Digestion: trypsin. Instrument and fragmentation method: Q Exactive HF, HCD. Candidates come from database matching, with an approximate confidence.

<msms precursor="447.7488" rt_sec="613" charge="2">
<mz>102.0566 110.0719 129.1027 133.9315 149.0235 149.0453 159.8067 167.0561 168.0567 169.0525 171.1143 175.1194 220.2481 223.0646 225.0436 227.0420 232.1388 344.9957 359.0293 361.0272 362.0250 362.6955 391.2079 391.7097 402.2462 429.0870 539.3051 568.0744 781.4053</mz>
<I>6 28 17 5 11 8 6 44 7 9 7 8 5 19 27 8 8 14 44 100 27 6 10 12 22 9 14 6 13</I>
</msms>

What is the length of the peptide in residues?
Residues: 9.

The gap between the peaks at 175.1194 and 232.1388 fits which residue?
Peak-to-peak difference 57.0194; matches glycine (G), residue mass 57.0215.

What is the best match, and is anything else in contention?
  IGGQHGIGR (0.99)

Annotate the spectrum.
- 110.0719: immonium H
- 171.1143: b(2)
- 175.1194: y(1)
- 232.1388: y(2)
- 362.6955: y(7)^2+
- 391.2079: y(8)^2+
- 402.2462: y(4)
- 539.3051: y(5)
- 781.4053: y(8)